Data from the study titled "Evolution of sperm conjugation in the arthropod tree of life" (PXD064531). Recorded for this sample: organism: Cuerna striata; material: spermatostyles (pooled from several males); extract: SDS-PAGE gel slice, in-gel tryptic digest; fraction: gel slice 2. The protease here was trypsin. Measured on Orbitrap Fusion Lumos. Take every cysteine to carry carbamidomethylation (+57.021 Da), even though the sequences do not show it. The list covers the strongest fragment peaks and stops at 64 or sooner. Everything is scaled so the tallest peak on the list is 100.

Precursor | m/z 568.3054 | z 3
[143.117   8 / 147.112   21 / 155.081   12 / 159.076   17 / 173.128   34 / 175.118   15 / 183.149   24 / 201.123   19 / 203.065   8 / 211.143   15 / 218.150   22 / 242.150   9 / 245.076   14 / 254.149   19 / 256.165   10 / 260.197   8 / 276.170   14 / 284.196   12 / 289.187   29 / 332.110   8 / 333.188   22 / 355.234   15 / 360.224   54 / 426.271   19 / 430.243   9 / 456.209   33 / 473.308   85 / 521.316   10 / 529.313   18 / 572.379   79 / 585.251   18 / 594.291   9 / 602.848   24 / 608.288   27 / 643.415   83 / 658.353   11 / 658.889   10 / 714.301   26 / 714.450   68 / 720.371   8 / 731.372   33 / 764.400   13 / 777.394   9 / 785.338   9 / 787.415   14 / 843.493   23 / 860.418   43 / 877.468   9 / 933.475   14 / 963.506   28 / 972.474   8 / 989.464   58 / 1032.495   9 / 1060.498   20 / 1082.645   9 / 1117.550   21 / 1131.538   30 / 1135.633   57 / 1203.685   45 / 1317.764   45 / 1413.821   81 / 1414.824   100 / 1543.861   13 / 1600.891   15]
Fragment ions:
  147.112 y1
  155.081 internal-PG
  201.123 y2-NH3
  203.065 internal-SD
  218.150 y2
  242.150 internal-AAV
  245.076 internal-DE
  254.149 internal-PGV
  256.165 internal-LAA
  276.170 b2
  284.196 internal-AVL
  289.187 y3
  332.110 internal-SDE
  355.234 internal-AAVL
  360.224 y4
  430.243 b4
  456.209 internal-PGVSD
  473.308 y5
  529.313 b5
  572.379 y6
  585.251 internal-PGVSDE
  643.415 y7
  714.450 y8
  731.372 b7
  843.493 y9
  860.418 b8
  989.464 b9
  1032.495 a10
  1060.498 b10
  1131.538 b11
Best hit: KFPGVSDEEAAVLAAAK
Probability correct: 99%
Monoisotopic mass: 1701.8938 Da
Share of listed intensity explained: 53%
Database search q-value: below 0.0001
Neutral mass: 1701.894 Da